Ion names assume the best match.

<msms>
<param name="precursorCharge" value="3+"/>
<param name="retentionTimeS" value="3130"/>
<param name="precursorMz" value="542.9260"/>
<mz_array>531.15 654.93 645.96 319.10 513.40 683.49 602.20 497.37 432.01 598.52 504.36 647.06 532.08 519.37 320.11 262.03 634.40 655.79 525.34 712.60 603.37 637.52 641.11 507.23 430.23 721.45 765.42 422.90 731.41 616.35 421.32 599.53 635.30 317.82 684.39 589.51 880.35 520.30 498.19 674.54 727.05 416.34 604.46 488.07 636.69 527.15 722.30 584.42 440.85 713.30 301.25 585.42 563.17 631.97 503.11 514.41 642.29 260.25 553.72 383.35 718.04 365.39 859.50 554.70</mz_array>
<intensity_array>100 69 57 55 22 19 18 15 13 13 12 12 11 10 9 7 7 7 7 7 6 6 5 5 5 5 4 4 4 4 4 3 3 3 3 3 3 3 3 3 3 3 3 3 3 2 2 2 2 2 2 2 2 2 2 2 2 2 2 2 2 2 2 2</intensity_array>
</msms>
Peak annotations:
ion	m/z
y2 +SR	262.03
y3 +G	319.10
y5 +SI	519.37
y6 +N(deam)	634.40
y9++ +YDL	513.40
b5	503.11
b6 +V	602.20
b7 +Y	765.42
b8 +D	880.35
b9++ +L	497.37
b11++ +N(deam)S	598.52
b12++ +I	654.93
b13++ +G	683.49
y9-H2O++	504.36
b12-H2O++	645.96
y5 13C	520.30
b6 13C	603.37
y6 13C	635.30
Ranked matches:
1. ANSETVYDLN(deam)SIGSR - almost certain
PTMs: deamidation on N10
Mass error: +1.8 ppm
Explained intensity: 54%
Cleavages seen: 9 of 14

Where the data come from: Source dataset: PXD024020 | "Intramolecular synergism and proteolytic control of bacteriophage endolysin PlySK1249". The study covers Streptococcus agalactiae FSL S3-026 and Streptococcus dysgalactiae subsp. equisimilis SK1249. The protein sample was treated with trypsin for digestion. Fragment masses are of low resolution, good to about 0.5 m/z.